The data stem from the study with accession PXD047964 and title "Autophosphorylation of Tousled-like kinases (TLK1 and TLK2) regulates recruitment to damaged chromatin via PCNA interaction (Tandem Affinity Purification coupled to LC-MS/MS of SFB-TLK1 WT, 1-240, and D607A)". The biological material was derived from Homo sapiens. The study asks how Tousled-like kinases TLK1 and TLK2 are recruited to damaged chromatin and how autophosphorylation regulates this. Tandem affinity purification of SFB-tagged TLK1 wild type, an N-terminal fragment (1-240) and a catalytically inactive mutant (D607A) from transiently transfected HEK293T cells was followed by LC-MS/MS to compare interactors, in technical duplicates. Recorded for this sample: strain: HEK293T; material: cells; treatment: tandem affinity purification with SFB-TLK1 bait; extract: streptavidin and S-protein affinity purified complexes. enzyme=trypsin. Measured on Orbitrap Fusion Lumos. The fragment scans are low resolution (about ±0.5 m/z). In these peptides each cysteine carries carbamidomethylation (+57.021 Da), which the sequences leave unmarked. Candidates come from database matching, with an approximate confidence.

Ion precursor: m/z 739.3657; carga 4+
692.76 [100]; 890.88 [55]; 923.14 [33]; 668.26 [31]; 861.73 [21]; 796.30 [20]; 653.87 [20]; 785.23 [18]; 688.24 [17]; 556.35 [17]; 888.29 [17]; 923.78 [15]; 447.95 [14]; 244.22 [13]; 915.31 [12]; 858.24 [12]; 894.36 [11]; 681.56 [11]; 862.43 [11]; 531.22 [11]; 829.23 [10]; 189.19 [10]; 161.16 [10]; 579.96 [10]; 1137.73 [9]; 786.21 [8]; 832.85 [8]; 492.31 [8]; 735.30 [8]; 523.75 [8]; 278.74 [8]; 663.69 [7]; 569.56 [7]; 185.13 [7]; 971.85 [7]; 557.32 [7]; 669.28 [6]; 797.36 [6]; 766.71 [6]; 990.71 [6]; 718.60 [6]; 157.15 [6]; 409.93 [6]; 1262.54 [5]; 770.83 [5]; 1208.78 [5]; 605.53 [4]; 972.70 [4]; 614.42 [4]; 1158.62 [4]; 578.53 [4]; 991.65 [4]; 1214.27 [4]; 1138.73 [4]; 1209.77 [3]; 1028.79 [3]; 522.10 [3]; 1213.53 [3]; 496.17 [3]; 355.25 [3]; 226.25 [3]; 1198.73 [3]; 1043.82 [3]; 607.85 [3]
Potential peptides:
#1 STPSSSVRPNS[Phospho]PSPTALAFGDHPIVQPK (55%)
#2 STPSSSVRPNSPS[Phospho]PTALAFGDHPIVQPK (15%)
#3 STPS[Phospho]SSVRPNSPSPTALAFGDHPIVQPK (10%)
#4 STPSS[Phospho]SVRPNSPSPTALAFGDHPIVQPK (5%)
The peaks do not settle the modification site.
Source protein: Serine/threonine-protein kinase tousled-like 1 (TLK1, Q9UKI8) | Measured neutral mass: 2953.434 Da
Labelled peaks for the first candidate: y2 244.22, y6 681.56, y7(2+) 409.93, y9 990.71, y10(2+) 569.56, y11 1208.78, y15(2+) 796.30, y15(3+) 531.22, y17(2+) 888.29, y18(2+) 971.85, y20(3+) 718.60, y23(3+) 832.85, y24(3+) 861.73, y25(3+) 890.88, y26(3+) 923.14, b2 189.19, y2-18 226.25, a2 161.16, y10 or b22(2+) 1137.73, p-18(4+) 735.30, y9 isotope 991.65, y11 isotope 1209.77